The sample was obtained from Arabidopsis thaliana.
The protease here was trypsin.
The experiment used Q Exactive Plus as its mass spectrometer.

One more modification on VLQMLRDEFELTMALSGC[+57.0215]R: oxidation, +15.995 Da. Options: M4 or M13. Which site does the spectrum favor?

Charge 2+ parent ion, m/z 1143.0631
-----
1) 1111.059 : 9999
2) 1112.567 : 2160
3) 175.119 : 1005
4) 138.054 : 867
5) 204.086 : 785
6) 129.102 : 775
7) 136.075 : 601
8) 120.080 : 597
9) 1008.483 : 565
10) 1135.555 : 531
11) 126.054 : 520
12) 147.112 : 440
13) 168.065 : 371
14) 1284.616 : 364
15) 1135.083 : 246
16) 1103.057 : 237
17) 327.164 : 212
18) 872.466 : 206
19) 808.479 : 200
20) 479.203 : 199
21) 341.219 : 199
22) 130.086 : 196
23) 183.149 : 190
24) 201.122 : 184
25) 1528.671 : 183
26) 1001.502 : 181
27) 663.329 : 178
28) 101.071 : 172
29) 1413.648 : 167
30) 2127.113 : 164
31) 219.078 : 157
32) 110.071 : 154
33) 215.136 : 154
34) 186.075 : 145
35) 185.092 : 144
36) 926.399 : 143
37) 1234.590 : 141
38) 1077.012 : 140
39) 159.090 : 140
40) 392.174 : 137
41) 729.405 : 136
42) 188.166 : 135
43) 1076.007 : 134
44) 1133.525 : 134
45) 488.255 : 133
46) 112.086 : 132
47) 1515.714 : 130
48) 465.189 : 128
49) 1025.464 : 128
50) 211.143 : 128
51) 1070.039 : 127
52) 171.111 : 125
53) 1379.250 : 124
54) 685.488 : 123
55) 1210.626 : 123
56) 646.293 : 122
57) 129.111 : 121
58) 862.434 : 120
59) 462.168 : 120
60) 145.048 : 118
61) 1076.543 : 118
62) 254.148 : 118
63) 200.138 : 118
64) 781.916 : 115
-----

The observation of b7 at 872.466, y9 at 1008.483 and y11 at 1284.616 is consistent with M4 and inconsistent with M13. The modified site is M4, giving VLQM[+15.9949]LRDEFELTMALSGC[+57.0215]R.

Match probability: 0.99
Ions assigned:
imm Q: 101.07
imm R-NH3: 112.09
imm F: 120.08
y1: 175.12
b3: 341.22
y3: 392.17
y4-NH3: 462.17
y4: 479.20
b4: 488.26
y6-NH3: 646.29
y6: 663.33
b7: 872.47
b8: 1001.50
y9: 1008.48
parent-CH4SO 2+: 1111.06
y11: 1284.62
y12: 1413.65
y13: 1528.67